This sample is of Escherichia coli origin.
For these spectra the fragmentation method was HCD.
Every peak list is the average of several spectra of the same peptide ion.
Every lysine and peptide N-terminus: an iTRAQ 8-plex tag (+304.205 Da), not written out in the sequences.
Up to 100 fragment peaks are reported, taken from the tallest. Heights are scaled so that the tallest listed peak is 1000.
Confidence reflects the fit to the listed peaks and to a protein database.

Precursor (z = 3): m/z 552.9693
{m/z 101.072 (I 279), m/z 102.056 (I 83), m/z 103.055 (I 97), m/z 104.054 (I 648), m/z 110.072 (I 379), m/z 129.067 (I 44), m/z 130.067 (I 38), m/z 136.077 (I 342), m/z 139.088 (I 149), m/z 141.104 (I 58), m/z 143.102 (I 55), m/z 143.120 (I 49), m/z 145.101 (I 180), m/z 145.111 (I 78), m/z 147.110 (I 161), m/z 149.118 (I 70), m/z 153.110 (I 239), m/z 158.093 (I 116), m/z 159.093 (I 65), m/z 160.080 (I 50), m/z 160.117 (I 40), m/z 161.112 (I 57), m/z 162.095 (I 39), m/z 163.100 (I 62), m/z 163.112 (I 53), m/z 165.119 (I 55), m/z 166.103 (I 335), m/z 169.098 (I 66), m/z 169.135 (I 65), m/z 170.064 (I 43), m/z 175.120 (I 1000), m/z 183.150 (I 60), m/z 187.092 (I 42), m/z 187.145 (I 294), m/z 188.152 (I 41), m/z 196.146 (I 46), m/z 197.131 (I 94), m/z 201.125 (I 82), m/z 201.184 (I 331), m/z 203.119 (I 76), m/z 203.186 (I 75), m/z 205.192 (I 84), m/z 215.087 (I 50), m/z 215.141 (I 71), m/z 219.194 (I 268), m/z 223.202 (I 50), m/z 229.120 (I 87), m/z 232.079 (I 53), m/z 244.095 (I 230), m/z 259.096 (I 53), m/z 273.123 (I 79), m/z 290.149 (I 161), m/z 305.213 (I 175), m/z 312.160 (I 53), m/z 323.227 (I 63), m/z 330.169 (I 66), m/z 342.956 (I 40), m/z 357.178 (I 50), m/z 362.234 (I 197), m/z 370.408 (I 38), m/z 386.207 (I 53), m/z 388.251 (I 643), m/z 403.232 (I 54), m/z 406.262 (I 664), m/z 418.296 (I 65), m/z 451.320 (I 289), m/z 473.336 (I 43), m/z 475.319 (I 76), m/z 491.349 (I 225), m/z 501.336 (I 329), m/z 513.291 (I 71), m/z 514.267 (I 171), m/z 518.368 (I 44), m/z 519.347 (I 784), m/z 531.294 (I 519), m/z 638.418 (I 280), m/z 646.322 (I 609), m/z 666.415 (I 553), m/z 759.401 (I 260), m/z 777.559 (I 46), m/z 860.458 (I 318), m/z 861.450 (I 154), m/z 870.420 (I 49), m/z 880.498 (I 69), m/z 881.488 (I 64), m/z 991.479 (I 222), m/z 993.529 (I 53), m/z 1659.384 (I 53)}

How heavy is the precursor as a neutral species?
From (m/z − 1.00728) × 3 we get 1655.886 Da.

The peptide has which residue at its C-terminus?
Arginine (R)

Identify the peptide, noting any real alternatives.
TLFMTLDQLDR
Confidence: almost certain

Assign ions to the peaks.
175.120 y1+ | 290.149 y2+ | 403.232 y3+ | 531.294 y4+ | 646.322 y5+ | 759.401 y6+ | 860.458 y7+ | 991.479 y8+ | 406.262 b1+ | 519.347 b2+ | 666.415 b3+ | 158.093 y1-NH3+ | 273.123 y2-NH3+ | 386.207 y3-NH3+ | 513.291 y4-H2O+ | 514.267 y4-NH3+ | 501.336 b2-H2O+ | 880.498 b5-H2O+ | 491.349 a2+ | 638.418 a3+ | 187.145 internal TL-CO | 197.131 internal TL-H2O | 201.125 internal LD-CO | 215.141 internal TL | 229.120 internal LD | 244.095 internal DQ | 312.160 internal TLD-H2O | 330.169 internal TLD | 357.178 internal LDQ | 101.072 Imm-Q | 104.054 Imm-M | 305.213 tag ion | 188.152 internal TL-CO iso1 | 861.450 y7+ iso1 | 881.488 b5-H2O+ iso1

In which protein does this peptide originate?
DnaA regulatory inactivator Hda (hda, P69931), residues 203 to 213.

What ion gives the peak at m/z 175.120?
The signal at m/z 175.120 is annotated y1+: the last residue (R), charge 1+.

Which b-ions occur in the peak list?
b1, b2 and b3.

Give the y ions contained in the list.
y1, y2, y3, y4, y5, y6, y7 and y8.